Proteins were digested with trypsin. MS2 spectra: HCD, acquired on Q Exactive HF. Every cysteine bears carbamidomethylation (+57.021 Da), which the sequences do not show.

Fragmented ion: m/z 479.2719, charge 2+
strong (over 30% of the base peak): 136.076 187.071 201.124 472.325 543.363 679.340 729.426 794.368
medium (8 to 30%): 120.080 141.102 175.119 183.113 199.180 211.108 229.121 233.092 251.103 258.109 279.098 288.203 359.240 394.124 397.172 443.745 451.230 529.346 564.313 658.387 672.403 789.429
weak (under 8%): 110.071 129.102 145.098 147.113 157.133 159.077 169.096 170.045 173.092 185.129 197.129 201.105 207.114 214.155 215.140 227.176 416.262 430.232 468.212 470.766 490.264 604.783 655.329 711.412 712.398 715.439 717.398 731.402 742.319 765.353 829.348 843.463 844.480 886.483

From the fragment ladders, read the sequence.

Since the precursor at m/z 479.2719 has charge 2+, its neutral mass is 956.529 Da.

Stepping through the y ions from the C-terminus, beginning from water plus a proton (19.018):
y1 175.119: +156.101 = R
y2 288.203: +113.084 = L/I
y3 359.240: +71.037 = A
y4 472.325: +113.085 = L/I
y5 543.363: +71.038 = A
y6 672.403: +129.040 = E
y7 729.426: +57.023 = G
MH+ - last y ion: 228.11 = possibly D + L/I, or E + V, or M + P (order not shown)

Combined: [228.11]GEALALR. These steps give only the mass of each gap. Mass does not tell L from I, so L stands for either.

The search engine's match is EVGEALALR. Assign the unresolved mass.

228.11: EV, 228.111 by calculation
Calculated mass 956.529 Da; observed 956.529 Da.

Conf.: 0.99
Identified fragments: 175.12 = y1, 201.12 = a2, 211.11 = b2-H2O, 229.12 = b2, 258.11 = int GEA, 288.20 = y2, 359.24 = y3, 397.17 = b4-H2O, 468.21 = b5-H2O, 472.33 = y4, 543.36 = y5, 672.40 = y6, 711.41 = y7-H2O, 712.40 = y7-NH3, 729.43 = y7
Probable second peptide in the scan: YDDIFER, 2+, precursor 479.22. Ions: 279.10 = b2, 394.12 = b3, 451.23 = y3, 564.31 = y4, 679.34 = y5, 794.37 = y6